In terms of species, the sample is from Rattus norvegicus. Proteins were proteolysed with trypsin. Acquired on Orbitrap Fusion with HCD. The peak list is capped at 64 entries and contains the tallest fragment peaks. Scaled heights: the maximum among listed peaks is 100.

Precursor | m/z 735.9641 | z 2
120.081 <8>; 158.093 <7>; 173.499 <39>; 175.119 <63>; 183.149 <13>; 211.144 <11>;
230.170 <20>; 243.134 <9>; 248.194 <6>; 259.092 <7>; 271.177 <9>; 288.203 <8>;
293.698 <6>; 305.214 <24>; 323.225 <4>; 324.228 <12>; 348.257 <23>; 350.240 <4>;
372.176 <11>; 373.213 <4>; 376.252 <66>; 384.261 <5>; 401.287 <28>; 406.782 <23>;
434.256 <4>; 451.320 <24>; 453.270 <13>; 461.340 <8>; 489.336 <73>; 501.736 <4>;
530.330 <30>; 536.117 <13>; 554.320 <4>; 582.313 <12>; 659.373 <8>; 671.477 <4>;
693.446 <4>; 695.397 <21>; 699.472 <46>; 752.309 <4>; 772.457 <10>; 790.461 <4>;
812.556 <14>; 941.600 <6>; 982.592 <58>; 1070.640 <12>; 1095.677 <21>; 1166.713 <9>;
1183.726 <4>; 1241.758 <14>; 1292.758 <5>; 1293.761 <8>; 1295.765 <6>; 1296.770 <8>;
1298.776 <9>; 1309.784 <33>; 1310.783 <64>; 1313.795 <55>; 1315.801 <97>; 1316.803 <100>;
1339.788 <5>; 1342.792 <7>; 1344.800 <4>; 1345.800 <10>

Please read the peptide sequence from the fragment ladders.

The precursor at m/z 735.9641 with charge 2+ has a neutral mass of 1469.914 Da.

The y-ion series, read from the C-terminus, with a start of 19.018 (water plus a proton):
y1 175.119: +156.101 = R
y2 288.203: +113.084 = L/I
y3 401.287: +113.084 = L/I
y4 530.330: +129.043 = E
y5 659.373: +129.043 = E
y6 772.457: +113.084 = L/I
y8 982.592: +210.135 = a gap (could be L/I + P, in either order)
y9 1095.677: +113.085 = L/I
Interval from the last y ion to the full peptide (MH+): 375.24 = A with the terminal +304.21

b series (read from the N-terminus; start 1.007, a proton):
b1 376.252: +375.245 = A with the terminal +304.21
b2 489.336: +113.084 = L/I
b4 699.472: +210.136 = a gap (could be L/I + P, in either order)
b5 812.556: +113.084 = L/I
b6 941.600: +129.044 = E
b7 1070.640: +129.040 = E
b8 1183.726: +113.086 = L/I
MH+ minus water minus the last b ion: 269.18 = a gap (could be L/I + R, in either order)

So far the sequence reads (tmtpro)-AL[210.136]LEELLR, with masses in place of the unread parts. L is written for L/I.

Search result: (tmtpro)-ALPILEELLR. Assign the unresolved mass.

PI accounts for the 210.136 gap (calc. 210.137).
The peptide's calculated mass is 1469.914 Da.

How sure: secure, 99%
Peak labels:
- 158.093: y1-NH3
- 175.119: y1
- 183.149: LP-CO internal
- 211.144: LP internal
- 243.134: LE internal
- 259.092: EE internal
- 271.177: y2-NH3
- 288.203: y2
- 305.214: tag ion
- 324.228: LPI internal
- 348.257: a1
- 372.176: LEE internal
- 376.252: b1
- 384.261: y3-NH3
- 401.287: y3
- 453.270: PILE internal
- 461.340: a2
- 489.336: b2
- 530.330: y4
- 582.313: PILEE internal
- 659.373: y5
- 671.477: a4
- 695.397: PILEEL internal
- 699.472: b4
- 772.457: y6
- 812.556: b5
- 941.600: b6
- 982.592: y8
- 1070.640: b7
- 1095.677: y9
- 1183.726: b8